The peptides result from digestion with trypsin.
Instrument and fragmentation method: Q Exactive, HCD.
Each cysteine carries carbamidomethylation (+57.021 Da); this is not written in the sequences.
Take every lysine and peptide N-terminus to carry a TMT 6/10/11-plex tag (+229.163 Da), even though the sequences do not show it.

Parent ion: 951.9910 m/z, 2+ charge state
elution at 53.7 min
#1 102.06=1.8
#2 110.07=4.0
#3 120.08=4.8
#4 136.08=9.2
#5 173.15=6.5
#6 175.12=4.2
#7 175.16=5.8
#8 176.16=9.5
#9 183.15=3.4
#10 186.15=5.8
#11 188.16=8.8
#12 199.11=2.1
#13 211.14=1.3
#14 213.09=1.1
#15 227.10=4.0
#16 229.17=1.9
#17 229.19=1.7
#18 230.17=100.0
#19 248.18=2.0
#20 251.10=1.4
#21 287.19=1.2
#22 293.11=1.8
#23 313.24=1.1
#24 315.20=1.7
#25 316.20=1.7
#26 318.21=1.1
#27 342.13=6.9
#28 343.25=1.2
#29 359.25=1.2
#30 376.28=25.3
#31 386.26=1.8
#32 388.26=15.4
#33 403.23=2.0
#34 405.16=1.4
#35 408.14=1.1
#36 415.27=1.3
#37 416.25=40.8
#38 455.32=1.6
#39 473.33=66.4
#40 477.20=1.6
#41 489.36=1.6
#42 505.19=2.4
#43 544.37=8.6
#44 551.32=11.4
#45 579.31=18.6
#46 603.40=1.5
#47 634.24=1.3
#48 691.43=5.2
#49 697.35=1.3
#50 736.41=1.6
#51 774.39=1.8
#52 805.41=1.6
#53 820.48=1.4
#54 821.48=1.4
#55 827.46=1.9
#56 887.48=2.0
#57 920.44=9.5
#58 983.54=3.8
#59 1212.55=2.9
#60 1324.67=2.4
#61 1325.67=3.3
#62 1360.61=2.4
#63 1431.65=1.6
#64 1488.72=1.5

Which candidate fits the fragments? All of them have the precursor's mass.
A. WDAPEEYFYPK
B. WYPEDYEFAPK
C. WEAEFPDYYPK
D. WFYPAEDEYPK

B, i.e. WYPEDYEFAPK. Matched b and y ions by option: 3 for A, 12 for B, 3 for C and 3 for D.

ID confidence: 99%
Marked peaks:
imm E: 102.06
imm F: 120.08
imm Y: 136.08
internal-PE-CO: 199.11
internal-PE: 227.10
whole tag: 230.17
internal-YE: 293.11
internal-PED: 342.13
y1-NH3: 359.25
y1: 376.28
a1: 388.26
internal-EDY: 408.14
b1: 416.25
y2-H2O: 455.32
y2: 473.33
internal-YPED: 505.19
y3: 544.37
a2: 551.32
b2: 579.31
internal-PEDYE: 634.24
y4: 691.43
b4: 805.41
y5: 820.48
y5 isotope: 821.48
b5: 920.44
y6: 983.54
b7: 1212.55
y9: 1324.67
y9 isotope: 1325.67